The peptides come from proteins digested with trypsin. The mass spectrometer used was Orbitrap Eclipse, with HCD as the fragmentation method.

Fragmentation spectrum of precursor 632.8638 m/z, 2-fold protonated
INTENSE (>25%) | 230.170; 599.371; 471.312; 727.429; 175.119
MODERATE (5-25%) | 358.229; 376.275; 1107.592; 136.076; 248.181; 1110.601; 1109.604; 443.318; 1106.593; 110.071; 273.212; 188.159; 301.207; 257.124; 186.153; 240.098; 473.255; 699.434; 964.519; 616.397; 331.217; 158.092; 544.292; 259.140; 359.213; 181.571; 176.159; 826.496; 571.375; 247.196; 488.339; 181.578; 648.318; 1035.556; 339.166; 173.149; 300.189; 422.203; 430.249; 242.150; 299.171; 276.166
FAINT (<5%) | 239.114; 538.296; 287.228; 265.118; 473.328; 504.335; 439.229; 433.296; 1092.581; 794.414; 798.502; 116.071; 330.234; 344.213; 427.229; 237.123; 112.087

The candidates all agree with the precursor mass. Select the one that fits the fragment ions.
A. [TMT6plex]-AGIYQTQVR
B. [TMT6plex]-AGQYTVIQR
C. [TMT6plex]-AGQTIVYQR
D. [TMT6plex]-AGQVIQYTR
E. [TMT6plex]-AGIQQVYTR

Candidate E. Totals of matched b and y ions: 6 for A, 4 for B, 4 for C, 7 for D and 12 for E.

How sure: confident
Ions assigned: 230.17 [cleaved tag], 599.37 [b4], 471.31 [b3], 727.43 [b5], 175.12 [y1], 358.23 [b2], 136.08 [imm. Y], 443.32 [a3], 273.21 [a1], 301.21 [b1], 699.43 [a5], 964.52 [y8], 158.09 [y1-NH3], 259.14 [y2-NH3], 826.50 [b6], 571.38 [a4], 422.20 [y3-NH3], 299.17 [GIQ internal], 276.17 [y2], 538.30 [y4], 439.23 [y3], 794.41 [y6], 798.50 [a6], 330.23 [a2], 427.23 [GIQQ internal], 112.09 [imm. R-NH3]